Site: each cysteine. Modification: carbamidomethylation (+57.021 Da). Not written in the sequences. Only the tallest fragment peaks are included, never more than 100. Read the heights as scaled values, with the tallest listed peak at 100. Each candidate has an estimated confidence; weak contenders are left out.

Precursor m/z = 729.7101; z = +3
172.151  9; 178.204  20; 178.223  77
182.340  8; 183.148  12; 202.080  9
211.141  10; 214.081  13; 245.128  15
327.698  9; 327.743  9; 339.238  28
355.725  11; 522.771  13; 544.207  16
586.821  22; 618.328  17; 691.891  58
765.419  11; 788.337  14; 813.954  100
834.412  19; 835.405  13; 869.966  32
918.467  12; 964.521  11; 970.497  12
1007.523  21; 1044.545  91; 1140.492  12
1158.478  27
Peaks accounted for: 618.328: y4; 834.412: y6; 1044.545: y8; 522.771: y8(2+); 586.821: y9(2+); 691.891: y11(2+); 765.419: y12(2+); 813.954: y13(2+); 214.081: b3-H2O; 544.207: b6-NH3; 202.080: SN internal; 245.128: PF internal; 339.238: PIK internal
Putative peptide: SSGSNQPFPIKPLSESK(+114.04)NR
Confidence in the match: 90%
Calculated mass: 2186.1080 Da | Mass error: +0.2 ppm | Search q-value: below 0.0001 | Source protein: Palmitoyltransferase ZDHHC20 (ZDHHC20, Q5W0Z9) | Residues: 315-333 | Species: Homo sapiens | Order not fixed by the main ion series: S1-Q6, P9-I10, P12-L13, S14-E15, S16-R19

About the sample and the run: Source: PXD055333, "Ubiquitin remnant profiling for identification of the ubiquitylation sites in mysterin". Sample source (organism): Homo sapiens. Protease: trypsin. Spectra were recorded on Orbitrap Fusion Lumos using HCD fragmentation.